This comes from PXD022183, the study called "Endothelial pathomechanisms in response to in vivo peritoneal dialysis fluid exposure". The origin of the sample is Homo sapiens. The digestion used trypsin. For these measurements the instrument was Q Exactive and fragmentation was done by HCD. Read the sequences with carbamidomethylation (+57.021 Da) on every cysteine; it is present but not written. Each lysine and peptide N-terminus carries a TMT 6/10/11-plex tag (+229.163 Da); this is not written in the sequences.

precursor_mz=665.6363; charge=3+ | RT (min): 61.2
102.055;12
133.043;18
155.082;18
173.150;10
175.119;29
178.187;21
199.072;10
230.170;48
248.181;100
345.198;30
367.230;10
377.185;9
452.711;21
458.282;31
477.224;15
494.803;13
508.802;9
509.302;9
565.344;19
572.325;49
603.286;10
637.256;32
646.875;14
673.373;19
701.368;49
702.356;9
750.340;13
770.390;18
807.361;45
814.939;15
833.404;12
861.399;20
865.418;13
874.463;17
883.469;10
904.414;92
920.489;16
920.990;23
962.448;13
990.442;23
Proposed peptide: DINECETPGICMNGR
Confidence in the match: 0.99
Alternatives: n/a
Formula: C76[13C]4H132N23[15N]O29S3; Calculated mass: 1993.8859 Da; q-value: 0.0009; Protein's organism: Homo sapiens; Measured neutral mass: 1993.887 Da; Residues whose order the peaks leave open: M12-G14
Matched peaks:
mz,ion
102.06,Imm-E
133.04,Imm-C(cam)
155.08,int(PG)
175.12,y1
230.17,tag ion
345.20,b1
452.71,y8^2+
458.28,b2
477.22,y4
572.33,b3
637.26,y5
673.37,a4
701.37,b4
750.34,y6
807.36,y7
833.40,a5
861.40,b5
904.41,y8
962.45,a6
990.44,b6